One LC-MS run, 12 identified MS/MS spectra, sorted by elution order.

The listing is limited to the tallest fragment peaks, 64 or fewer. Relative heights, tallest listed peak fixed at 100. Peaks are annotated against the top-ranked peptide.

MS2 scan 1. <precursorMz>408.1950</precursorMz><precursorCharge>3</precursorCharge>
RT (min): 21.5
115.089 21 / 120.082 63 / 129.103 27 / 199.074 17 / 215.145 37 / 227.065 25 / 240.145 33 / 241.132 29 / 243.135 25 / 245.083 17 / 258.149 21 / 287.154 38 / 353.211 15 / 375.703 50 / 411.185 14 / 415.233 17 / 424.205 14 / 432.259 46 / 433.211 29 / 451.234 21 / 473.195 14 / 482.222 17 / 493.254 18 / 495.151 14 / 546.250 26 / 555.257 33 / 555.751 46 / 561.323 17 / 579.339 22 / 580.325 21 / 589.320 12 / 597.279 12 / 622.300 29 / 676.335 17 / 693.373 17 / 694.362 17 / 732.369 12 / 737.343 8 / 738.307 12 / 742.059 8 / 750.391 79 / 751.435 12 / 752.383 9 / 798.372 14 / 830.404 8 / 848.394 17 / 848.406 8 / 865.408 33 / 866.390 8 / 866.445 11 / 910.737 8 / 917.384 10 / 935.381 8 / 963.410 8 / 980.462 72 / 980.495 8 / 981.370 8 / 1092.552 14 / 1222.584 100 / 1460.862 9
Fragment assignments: 129.103 y1-H2O; 243.135 b2; 375.703 y6(2+); 424.205 y7-H2O(2+); 433.211 y7(2+); 473.195 b4; 482.222 y8-NH3(2+); 546.250 y9-H2O(2+); 555.257 y9(2+); 732.369 y6-H2O; 750.391 y6; 848.394 y7-NH3; 865.408 y7; 963.410 y8-NH3; 980.462 y8; 1222.584 prec
Peptide call: LEDDC[+57.0215]RSLSK (strong)

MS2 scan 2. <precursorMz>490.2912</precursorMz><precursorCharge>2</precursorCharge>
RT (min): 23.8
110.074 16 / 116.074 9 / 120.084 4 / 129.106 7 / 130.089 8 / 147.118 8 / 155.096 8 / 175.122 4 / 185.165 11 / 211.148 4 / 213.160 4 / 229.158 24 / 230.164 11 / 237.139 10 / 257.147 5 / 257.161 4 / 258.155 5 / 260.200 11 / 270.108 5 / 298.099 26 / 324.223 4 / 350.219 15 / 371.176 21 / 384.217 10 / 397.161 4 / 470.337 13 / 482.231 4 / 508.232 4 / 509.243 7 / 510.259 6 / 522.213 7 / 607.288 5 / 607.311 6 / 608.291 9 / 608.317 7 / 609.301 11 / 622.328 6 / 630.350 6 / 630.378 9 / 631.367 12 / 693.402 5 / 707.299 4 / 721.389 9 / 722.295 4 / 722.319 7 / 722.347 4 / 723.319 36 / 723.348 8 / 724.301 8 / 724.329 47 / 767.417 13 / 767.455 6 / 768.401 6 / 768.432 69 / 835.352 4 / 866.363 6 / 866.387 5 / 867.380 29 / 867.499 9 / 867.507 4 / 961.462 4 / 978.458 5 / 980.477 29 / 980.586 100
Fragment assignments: 110.074 immonium H; 130.089 y1-NH3; 185.165 a2; 213.160 b2; 260.200 y2; 350.219 b3; 384.217 y6(2+); 470.337 y4; 510.259 b4; 607.311 b5; 630.378 y5; 767.417 y6
Peptide call: IVHC[+57.0215]PILK (strong)

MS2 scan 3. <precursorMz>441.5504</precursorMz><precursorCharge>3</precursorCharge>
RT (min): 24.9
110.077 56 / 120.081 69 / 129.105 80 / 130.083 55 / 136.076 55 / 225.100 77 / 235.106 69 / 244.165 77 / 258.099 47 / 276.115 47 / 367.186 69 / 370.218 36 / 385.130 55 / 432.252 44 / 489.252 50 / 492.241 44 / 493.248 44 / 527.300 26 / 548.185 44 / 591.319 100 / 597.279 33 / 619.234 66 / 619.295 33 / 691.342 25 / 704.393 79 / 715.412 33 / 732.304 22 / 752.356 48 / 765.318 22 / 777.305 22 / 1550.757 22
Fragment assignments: 136.076 immonium Y; 225.100 b2; 244.165 y2; 385.130 b3; 492.241 y4; 548.185 b4; 591.319 y5; 619.234 b5; 704.393 y6; 732.304 b6
Peptide call: SHC[+57.0215]YALVM[+15.9949]TPK (very strong)

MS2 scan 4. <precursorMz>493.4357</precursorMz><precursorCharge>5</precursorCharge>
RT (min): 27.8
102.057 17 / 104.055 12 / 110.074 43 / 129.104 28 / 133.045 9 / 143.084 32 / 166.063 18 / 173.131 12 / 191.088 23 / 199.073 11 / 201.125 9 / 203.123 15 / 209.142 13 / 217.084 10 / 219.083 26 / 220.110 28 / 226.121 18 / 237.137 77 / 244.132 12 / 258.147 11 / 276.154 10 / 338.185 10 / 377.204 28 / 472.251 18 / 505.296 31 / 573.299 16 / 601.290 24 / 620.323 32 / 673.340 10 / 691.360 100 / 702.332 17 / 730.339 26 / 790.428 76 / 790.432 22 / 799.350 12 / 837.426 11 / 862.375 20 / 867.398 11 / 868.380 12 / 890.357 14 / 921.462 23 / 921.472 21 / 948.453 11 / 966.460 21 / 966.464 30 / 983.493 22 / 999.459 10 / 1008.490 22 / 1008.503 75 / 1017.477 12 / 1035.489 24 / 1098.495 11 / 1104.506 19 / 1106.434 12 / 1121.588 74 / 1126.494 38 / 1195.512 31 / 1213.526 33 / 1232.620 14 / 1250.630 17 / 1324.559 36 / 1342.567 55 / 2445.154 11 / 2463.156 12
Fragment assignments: 102.057 immonium E; 104.055 immonium M; 110.074 immonium H; 199.073 int(SE-H2O); 201.125 int(TV); 209.142 a2; 217.084 int(SE); 237.137 b2; 244.132 int(DK); 258.147 y2-H2O; 276.154 y2; 338.185 b3; 377.204 y3; 472.251 int(TVRD); 505.296 y4; 620.323 y5; 691.360 y6; 790.432 y7; 837.426 b7; 921.472 y8; 948.453 b8-H2O; 966.464 b8; 1008.503 y9; 1098.495 a9; 1121.588 y10; 1126.494 b9; 1195.512 b10-H2O; 1213.526 b10; 1232.620 y11-H2O; 1250.630 y11; 1324.559 b11-H2O; 1342.567 b11; 2463.156 prec
Peptide call: VHTVRDEEC[+57.0215]SELSMVADKTEK (very strong)

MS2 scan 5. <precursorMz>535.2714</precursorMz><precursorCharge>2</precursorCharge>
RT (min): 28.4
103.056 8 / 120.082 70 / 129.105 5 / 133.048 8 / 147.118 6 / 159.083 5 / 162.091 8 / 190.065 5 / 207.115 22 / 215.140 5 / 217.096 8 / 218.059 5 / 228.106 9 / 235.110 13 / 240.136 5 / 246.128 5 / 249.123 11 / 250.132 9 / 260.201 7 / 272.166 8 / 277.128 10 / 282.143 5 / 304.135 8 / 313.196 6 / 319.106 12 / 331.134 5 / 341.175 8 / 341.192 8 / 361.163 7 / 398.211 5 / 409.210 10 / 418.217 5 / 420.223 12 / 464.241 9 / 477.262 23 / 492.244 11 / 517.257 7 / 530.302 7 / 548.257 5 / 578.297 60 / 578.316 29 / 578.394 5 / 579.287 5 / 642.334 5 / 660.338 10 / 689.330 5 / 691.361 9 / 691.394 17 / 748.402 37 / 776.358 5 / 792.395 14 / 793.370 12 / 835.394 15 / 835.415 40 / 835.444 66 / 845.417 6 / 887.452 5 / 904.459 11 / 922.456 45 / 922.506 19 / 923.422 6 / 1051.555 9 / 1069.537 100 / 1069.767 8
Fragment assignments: 120.082 immonium F; 190.065 int(GC[+57.0215]-CO); 207.115 a2; 215.140 int(IT); 217.096 b2-H2O; 218.059 int(GC[+57.0215]); 235.110 b2; 260.201 y2; 304.135 b3-H2O; 319.106 int(TGC[+57.0215]); 409.210 y8-H2O(2+); 418.217 y8(2+); 420.223 y3; 492.244 b5; 578.297 y5; 691.394 y6; 748.402 y7; 835.444 y8; 904.459 y9-H2O; 922.456 y9; 923.422 b9; 1069.537 prec
Peptide call: FSSGITGC[+57.0215]IK (very strong)

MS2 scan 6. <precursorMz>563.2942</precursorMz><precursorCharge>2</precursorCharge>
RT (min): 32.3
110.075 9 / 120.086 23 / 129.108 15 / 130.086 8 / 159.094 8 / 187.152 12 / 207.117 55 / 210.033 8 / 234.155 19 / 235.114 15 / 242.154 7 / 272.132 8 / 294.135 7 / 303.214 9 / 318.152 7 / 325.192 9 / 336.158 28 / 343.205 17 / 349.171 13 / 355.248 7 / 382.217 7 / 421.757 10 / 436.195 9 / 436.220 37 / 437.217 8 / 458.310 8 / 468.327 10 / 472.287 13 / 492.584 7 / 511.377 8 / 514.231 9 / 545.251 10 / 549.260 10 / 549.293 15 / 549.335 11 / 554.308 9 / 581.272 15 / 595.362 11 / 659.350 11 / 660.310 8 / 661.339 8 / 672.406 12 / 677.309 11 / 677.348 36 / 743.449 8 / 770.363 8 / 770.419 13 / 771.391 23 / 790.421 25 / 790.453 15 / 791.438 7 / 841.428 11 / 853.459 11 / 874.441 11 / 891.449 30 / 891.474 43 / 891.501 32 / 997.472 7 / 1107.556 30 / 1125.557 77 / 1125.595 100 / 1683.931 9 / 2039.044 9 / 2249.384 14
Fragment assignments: 130.086 y1-NH3; 336.158 b3; 349.171 y3; 549.293 y5; 660.310 y6-NH3; 677.348 y6; 790.421 y7; 874.441 b8-H2O; 891.474 y8
Peptide call: SFTIQLSDSK (very strong)

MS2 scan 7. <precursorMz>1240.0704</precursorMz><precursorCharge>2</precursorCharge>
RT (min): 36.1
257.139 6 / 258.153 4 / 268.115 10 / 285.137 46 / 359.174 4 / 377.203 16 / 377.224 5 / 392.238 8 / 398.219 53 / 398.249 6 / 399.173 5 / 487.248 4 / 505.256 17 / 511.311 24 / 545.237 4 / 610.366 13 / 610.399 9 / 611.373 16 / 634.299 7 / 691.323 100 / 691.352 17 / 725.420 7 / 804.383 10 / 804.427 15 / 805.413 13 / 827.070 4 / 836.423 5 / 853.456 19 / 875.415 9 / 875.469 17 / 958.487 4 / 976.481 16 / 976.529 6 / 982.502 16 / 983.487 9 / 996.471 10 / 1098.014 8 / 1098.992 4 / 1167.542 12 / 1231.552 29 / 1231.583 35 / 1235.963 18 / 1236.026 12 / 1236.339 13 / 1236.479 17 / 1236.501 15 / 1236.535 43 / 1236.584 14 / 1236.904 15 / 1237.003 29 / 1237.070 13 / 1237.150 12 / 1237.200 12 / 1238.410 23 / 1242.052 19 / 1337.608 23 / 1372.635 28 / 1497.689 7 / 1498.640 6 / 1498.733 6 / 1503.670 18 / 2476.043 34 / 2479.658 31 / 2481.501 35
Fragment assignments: 257.139 a2; 285.137 b2; 377.203 y3; 398.219 b3; 487.248 y4-H2O; 505.256 y4; 511.311 b4; 610.366 b5; 634.299 y5; 691.323 y6; 836.423 b7-NH3; 853.456 b7; 958.487 y9-H2O; 976.481 y9; 982.502 b8; 1098.014 y19(2+); 1231.552 prec-NH3(2+); 1236.584 y11; 1337.608 y12; 1372.635 b11; 1503.670 b12
Peptide call: FHLIVNEEC[+57.0215]TEMTAIGEQTEK (very strong)

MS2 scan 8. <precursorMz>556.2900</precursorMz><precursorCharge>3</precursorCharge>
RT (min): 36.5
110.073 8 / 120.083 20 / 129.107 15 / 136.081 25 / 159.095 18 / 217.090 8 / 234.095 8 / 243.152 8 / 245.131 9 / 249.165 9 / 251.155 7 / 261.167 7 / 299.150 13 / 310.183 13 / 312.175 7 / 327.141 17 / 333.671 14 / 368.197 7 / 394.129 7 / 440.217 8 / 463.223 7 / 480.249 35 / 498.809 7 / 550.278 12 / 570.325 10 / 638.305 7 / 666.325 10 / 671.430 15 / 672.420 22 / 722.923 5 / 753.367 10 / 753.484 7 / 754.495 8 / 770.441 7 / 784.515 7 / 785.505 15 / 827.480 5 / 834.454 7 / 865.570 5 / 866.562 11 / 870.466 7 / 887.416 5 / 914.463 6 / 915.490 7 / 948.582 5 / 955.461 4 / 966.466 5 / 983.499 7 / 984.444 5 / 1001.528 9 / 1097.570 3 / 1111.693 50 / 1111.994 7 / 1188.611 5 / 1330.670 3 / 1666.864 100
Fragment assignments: 110.073 immonium H; 120.083 immonium F; 333.671 b4(2+); 463.223 b3-NH3; 480.249 b3; 550.278 prec-H2O(3+); 570.325 y4; 666.325 b4; 753.367 b5; 770.441 y6; 827.480 y7; 984.444 b8; 1001.528 y9
Peptide call: RWHWSSGSLFLYK (very strong)

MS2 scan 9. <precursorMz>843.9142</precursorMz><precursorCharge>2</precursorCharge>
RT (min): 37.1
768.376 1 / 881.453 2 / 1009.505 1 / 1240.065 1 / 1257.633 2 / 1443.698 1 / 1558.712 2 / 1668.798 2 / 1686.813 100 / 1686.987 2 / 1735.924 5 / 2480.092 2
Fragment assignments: 768.376 y6; 881.453 y7; 1009.505 y8; 1257.633 y10; 1443.698 y12; 1558.712 y13; 1686.813 prec
Peptide call: KDGETFQLMELYGR (strong)

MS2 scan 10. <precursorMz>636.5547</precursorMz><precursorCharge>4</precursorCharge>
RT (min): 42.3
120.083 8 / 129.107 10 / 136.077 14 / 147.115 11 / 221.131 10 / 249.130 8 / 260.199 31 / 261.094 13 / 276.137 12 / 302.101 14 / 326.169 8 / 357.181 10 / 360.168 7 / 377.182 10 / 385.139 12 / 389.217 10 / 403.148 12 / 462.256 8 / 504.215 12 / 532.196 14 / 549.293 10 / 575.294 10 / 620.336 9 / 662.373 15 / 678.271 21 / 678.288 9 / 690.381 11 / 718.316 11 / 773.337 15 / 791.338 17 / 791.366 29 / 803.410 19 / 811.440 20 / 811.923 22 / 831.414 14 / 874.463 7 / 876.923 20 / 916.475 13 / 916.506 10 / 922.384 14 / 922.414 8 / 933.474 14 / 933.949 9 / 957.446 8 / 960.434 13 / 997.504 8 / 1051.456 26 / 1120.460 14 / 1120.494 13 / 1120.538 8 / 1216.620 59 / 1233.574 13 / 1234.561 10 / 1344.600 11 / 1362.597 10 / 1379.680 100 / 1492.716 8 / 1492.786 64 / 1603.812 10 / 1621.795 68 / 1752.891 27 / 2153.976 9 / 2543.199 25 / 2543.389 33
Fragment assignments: 120.083 immonium F; 136.077 immonium Y; 147.115 y1; 260.199 y2; 261.094 int(ME); 276.137 int(FQ); 302.101 b3; 377.182 int(TFQ); 385.139 b4-H2O; 389.217 int(FQL); 403.148 b4; 462.256 y4; 532.196 b5-H2O; 549.293 y5; 662.373 y6; 678.271 b6; 773.337 b7-H2O; 791.366 b7; 874.463 y8; 876.923 y15(2+); 922.384 b8; 933.474 y16(2+); 997.504 y17(2+); 1051.456 b9; 1216.620 y11; 1379.680 y12; 1492.786 y13; 1603.812 y14-H2O; 1621.795 y14; 1752.891 y15; 2543.199 prec
Peptide call: DGETFQLMELYGREPDLSSDIK (very strong)

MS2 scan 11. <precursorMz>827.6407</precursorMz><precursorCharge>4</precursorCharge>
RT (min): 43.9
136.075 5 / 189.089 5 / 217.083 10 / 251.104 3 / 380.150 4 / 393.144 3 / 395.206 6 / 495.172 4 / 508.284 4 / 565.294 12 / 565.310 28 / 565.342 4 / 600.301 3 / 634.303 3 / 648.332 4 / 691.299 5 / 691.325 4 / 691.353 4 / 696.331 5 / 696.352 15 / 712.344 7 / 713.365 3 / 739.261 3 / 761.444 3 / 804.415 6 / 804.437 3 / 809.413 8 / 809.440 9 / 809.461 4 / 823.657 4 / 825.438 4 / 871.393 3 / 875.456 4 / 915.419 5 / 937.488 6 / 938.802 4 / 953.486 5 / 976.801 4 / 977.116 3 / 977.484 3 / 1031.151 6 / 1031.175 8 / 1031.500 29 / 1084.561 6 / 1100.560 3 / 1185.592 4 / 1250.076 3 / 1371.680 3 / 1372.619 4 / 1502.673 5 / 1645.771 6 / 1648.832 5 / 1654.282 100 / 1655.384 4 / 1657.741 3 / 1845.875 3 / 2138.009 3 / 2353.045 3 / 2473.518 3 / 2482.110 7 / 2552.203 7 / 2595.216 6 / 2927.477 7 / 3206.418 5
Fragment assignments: 136.075 immonium Y; 189.089 a2; 217.083 b2; 380.150 b3; 393.144 int(YDN); 395.206 y3; 495.172 b4; 508.284 y4; 565.310 y5; 696.352 y6; 739.261 b6-NH3; 809.440 y7; 871.393 b22(3+); 937.488 y8; 976.801 y25(3+); 977.484 y17-NH3(2+); 1031.151 y26(3+); 1084.561 y9; 1185.592 y10; 1250.076 b21(2+); 1371.680 y12; 1654.282 prec(2+); 2353.045 b20-H2O; 2482.110 b21-NH3; 2595.216 b22-NH3
Peptide call: TDYDNFLM[+15.9949]AHLINEKDGETFQLMGLYGR (strong)

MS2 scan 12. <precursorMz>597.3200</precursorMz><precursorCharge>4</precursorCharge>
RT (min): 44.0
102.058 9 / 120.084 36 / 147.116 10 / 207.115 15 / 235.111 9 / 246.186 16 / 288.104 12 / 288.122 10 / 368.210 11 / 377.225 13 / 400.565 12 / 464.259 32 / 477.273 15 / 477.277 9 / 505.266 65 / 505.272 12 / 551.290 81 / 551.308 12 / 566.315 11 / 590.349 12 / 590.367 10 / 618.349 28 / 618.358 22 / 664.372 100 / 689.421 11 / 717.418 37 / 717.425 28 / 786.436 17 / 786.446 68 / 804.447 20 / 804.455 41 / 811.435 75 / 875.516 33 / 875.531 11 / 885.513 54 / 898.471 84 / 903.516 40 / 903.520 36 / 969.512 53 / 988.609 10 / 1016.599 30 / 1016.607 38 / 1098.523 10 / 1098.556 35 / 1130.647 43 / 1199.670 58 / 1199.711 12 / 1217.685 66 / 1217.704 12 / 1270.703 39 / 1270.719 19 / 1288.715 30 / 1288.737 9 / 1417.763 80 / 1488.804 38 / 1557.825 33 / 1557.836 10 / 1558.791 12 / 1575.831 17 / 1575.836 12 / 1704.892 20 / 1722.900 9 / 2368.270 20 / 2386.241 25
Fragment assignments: 246.186 y2; 288.122 int(SAE); 368.210 b4; 377.225 y3; 464.259 y4; 477.273 a5; 505.266 b5; 551.290 y5; 618.349 b6; 664.372 y6; 689.421 a7; 717.418 b7; 786.436 b8-H2O; 804.447 b8; 811.435 y7; 875.531 a9; 885.513 b9-H2O; 898.471 y8; 903.516 b9; 969.512 y9; 988.609 a10; 1016.599 b10; 1098.556 y10; 1130.647 b11; 1199.670 b12-H2O; 1217.685 b12; 1270.703 b13-H2O; 1288.715 b13; 1417.763 b14; 1488.804 b15; 1557.825 b16-H2O; 1558.791 b16-NH3; 1575.831 b16; 1704.892 b17-H2O; 1722.900 b17
Peptide call: RPGGHLVSVLNSAEASFLSSMVK (very strong)

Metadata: Source organism: Mus musculus. Recorded for this sample: material: urine. Cleaved with trypsin. Instrument | TripleTOF 5600.